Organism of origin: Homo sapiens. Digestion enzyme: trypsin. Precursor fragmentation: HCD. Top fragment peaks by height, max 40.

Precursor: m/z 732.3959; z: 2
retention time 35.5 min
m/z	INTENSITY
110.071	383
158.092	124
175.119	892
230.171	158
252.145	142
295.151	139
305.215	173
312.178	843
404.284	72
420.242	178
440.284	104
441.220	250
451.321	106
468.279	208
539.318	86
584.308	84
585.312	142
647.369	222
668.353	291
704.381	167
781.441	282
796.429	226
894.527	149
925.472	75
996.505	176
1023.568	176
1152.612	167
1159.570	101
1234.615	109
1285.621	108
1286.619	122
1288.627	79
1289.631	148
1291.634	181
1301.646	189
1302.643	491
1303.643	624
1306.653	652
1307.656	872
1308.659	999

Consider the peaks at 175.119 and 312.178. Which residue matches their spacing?
The spacing comes out at 137.059. That corresponds to histidine (H), residue mass 137.059.

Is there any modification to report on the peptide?
Yes, as follows: a TMTpro tag on the N-terminus.

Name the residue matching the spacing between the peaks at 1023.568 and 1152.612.
That is a gap of 129.044, so it matches glutamate (E) (residue mass 129.043).

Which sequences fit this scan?
(+304.21)-YAELLEEHR
Estimated confidence: 99%

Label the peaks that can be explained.
- imm. H, 110.07
- y1-NH3, 158.09
- y1, 175.12
- y2-NH3, 295.15
- intact tag, 305.22
- y2, 312.18
- a1, 440.28
- y3, 441.22
- b1, 468.28
- b2, 539.32
- b3, 668.35
- b4, 781.44
- y6, 796.43
- b5, 894.53
- y7, 925.47
- y8, 996.51
- b6, 1023.57
- b7, 1152.61

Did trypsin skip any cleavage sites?
Zero missed sites.

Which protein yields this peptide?
Alpha-taxilin (TXLNA, P40222), residues 196 to 204.

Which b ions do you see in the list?
b1, b2, b3, b4, b5, b6 and b7.

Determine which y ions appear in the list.
y1, y2, y3, y6, y7 and y8.